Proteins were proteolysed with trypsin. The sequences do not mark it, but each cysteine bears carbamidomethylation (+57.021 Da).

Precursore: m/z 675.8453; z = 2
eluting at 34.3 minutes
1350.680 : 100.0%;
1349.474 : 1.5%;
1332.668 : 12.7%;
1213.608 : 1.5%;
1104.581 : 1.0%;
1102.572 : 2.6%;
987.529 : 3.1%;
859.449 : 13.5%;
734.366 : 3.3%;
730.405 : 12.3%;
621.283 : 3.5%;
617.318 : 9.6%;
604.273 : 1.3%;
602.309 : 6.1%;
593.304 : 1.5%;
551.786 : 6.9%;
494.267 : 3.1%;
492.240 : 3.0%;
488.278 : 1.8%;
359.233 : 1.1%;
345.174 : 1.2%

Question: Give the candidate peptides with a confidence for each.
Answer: FTDKEIEELAR [firm]

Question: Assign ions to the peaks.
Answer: 1350.680 is parent+ | 859.449 is y7+ | 730.405 is y6+ | 617.318 is y5+ | 551.786 is y9++ | 602.309 is y10++ | 621.283 is b5+ | 734.366 is b6+ | 987.529 is y8+ | 492.240 is b4+ | 1102.572 is y9+ | 488.278 is y4+ | 593.304 is y10-H2O++ | 345.174 is TDK internal

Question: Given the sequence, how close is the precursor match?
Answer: The calculated m/z comes out at 675.8486, for an error of -4.9 ppm.

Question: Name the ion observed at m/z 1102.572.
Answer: At m/z 1102.572: y9+, corresponding to the last 9 residues (DKEIEELAR), charge 1+.

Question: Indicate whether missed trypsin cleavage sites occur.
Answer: Yes, 1: after K4.